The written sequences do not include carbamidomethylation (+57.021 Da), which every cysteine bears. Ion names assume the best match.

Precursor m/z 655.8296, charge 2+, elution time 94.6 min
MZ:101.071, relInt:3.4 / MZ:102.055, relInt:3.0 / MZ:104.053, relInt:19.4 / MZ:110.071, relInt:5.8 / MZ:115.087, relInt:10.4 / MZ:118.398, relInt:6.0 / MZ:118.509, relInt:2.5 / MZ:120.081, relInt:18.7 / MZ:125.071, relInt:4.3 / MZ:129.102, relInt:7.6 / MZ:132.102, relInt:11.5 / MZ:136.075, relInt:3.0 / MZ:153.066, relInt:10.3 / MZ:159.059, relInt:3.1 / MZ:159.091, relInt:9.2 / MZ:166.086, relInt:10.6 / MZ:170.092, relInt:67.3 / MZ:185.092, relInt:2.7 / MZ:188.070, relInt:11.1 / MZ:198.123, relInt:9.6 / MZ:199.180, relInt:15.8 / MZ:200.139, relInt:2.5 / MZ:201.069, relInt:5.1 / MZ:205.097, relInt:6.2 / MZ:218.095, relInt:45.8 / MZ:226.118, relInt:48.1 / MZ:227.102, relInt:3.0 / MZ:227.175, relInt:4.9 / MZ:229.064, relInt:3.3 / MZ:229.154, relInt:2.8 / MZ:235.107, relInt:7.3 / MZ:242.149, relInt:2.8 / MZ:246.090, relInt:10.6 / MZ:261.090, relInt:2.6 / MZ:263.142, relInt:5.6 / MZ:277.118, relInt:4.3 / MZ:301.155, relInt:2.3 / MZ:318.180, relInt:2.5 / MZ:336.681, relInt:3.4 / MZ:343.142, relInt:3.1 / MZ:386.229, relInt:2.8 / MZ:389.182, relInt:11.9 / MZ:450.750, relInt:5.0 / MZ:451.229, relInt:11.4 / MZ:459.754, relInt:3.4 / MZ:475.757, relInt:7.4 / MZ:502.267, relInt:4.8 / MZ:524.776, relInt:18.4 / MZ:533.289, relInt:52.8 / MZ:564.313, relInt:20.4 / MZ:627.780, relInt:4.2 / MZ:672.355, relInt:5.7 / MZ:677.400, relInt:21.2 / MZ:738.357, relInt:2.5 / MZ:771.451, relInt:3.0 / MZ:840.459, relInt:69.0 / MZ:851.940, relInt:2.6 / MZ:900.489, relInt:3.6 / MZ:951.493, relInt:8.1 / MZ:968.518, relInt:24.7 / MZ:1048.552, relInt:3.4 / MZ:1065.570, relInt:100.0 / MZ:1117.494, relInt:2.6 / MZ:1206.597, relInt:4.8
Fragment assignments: 101.071 imm(Q) | 102.055 imm(E) | 104.053 imm(M) | 120.081 imm(F) | 136.075 imm(Y) | 166.086 y1 | 198.123 int PQ-CO | 199.180 int IL-CO | 218.095 a2 | 226.118 int PQ | 227.175 int IL | 229.064 b2-NH3 | 246.090 b2 | 277.118 y2-H2O | 343.142 b3 | 389.182 int PQY | 451.229 y3 | 475.757 y7-H2O^2 | 502.267 int PQYI | 524.776 y8-NH3^2 | 533.289 y8^2 | 564.313 y4 | 677.400 y5 | 771.451 int PQYILR | 840.459 y6 | 951.493 y7-NH3 | 968.518 y7 | 1048.552 y8-NH3 | 1065.570 y8
Putative peptide: NMPQYILREF (firm)
Elemental formula: C60H91N15O16S | Error: -3.2 ppm | Intensity explained: 70% | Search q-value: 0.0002 | Observed mass: 1309.645 Da | Order taken from the database: N1-M2, R8-E9

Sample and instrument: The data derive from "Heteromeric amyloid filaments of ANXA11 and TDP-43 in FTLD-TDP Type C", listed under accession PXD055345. The sample derives from Homo sapiens. The sample: material: prefrontal cortex, sarkosyl-insoluble filament extract; clinical group: FTLD-TDP type C; extract: sarkosyl-insoluble, chymotrypsin digest; fraction: 4. Protease for the digest: chymotrypsin. The instrument was Q Exactive Plus, and the fragmentation method was HCD.